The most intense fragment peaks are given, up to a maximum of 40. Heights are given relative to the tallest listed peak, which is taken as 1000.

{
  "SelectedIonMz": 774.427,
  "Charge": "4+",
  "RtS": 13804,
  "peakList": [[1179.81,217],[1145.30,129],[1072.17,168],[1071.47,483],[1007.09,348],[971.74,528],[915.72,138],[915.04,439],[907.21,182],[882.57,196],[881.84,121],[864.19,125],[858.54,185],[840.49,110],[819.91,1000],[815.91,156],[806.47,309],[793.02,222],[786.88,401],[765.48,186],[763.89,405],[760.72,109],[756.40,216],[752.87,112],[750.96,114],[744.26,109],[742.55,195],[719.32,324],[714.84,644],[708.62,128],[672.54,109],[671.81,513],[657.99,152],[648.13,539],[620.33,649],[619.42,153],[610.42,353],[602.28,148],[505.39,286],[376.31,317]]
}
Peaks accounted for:
* 376.31 = y1 +K(tmt)
* 505.39 = y2 +E
* 620.33 = y3 +D
* 719.32 = y4 +V
* 806.47 = y5 +S
* 744.26 = b9(2+)
* 858.54 = b11(2+) +DN
* 915.04 = b12(2+) +I
* 971.74 = b13(2+) +I
* 1007.09 = b14(2+) +A
* 1071.47 = b15(2+) +E
* 1145.30 = b16(2+) +F
* 602.28 = y3-H2O
* 1179.81 = b17-H2O(2+)
Potential peptides:
* (tmt)-K(tmt)DPEGLFLQDNIIAEFSVDEK(tmt) | 0.99
Calculated monoisotopic mass: 3093.6843 Da | Bond coverage: 11 of 20 | Protein's organism: Rattus norvegicus | Neutral mass: 3093.679 Da

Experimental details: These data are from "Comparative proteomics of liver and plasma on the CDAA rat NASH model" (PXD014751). Taxon: Rattus norvegicus. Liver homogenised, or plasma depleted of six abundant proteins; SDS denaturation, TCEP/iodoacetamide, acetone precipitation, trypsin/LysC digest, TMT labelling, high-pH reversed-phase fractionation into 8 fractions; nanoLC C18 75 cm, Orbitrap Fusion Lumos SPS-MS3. The sample: strain: Han Wistar (RjHan:WI); time: 12 weeks on diet; diet: CDAA and CSAA animals mixed in one TMT plex. Enzyme: trypsin. Instrument and fragmentation method: Orbitrap Fusion Lumos, CID. Expect fragment mass errors of up to 0.5 m/z.